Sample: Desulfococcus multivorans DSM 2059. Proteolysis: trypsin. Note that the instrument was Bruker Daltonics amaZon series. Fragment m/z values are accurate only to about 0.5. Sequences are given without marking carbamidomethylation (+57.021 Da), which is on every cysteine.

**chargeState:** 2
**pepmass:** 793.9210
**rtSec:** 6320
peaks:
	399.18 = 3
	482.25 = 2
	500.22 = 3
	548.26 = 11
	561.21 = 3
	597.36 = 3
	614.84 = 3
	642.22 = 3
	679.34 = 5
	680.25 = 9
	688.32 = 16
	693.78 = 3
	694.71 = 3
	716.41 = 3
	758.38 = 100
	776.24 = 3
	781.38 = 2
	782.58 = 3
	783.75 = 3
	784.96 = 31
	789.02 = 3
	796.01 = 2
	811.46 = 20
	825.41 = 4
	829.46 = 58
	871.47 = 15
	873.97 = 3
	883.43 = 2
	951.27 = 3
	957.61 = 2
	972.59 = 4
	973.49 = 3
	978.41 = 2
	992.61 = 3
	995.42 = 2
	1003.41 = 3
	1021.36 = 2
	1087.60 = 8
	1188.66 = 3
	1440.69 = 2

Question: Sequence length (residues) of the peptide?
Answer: Length: 15 residues.

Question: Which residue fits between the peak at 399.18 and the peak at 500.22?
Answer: The gap equals 101.04 and corresponds to threonine (T), which has a residue mass of 101.05.

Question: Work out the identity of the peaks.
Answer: 548.26 [y(5)+] | 758.38 [y(7)+] | 871.47 [y(8)+] | 972.59 [y(9)+] | 1087.60 [y(10)+] | 1188.66 [y(11)+] | 693.78 [y(13)++] | 399.18 [b(4)+] | 500.22 [b(5)+] | 716.41 [b(7)+] | 829.46 [b(8)+] | 1440.69 [b(14)+] | 482.25 [b(5)-H2O+] | 597.36 [b(6)-H2O+] | 811.46 [b(8)-H2O+] | 688.32 [a(7)+] | 784.96 [precursor-H2O++]

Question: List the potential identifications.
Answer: SIVVTDTIPLSQDAK
Conf.: 0.99

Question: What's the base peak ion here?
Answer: The ion at m/z 758.38 is y(7)+, corresponding to the last 7 residues (PLSQDAK), charge 1+.

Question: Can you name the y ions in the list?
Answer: y5, y7, y8, y9, y10, y11 and y13.

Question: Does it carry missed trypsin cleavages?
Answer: No, none.